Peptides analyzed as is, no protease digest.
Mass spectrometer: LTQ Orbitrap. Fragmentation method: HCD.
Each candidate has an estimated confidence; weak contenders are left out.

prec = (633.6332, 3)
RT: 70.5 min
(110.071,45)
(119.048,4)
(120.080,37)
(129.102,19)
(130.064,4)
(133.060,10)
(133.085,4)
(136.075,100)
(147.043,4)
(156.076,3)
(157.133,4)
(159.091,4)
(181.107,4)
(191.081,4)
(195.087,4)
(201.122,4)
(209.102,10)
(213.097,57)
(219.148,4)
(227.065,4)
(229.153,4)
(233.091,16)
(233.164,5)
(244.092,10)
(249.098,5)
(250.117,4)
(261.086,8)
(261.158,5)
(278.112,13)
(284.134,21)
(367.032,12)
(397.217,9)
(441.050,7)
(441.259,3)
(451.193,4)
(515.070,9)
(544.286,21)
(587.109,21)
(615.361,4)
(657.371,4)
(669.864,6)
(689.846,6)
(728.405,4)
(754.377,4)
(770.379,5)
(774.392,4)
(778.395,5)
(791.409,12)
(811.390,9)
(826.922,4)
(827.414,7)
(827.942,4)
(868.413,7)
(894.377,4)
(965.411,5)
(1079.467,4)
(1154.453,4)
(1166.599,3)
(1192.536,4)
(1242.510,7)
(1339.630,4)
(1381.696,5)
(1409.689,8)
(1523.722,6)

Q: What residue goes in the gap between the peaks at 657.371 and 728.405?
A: Spacing 71.034 -> alanine (A), residue mass 71.037.

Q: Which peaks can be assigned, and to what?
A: 110.071: H immonium, 120.080: F immonium, 136.075: Y immonium, 181.107: internal-AH-CO, 195.087: y2-H2O, 209.102: internal-AH, 213.097: y2, 233.164: internal-IF-CO, 244.092: internal-NE, 250.117: a2, 261.086: b2-NH3, 261.158: internal-IF, 278.112: b2, 284.134: y3, 397.217: y4, 544.286: y5, 657.371: y6, 689.846: y12^2, 728.405: y7, 811.390: y14^2, 868.413: y15^2, 894.377: b7-NH3, 1154.453: b9-NH3, 1242.510: b10

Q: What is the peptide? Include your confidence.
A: YNNEFRSMEAIFLAHG, 99%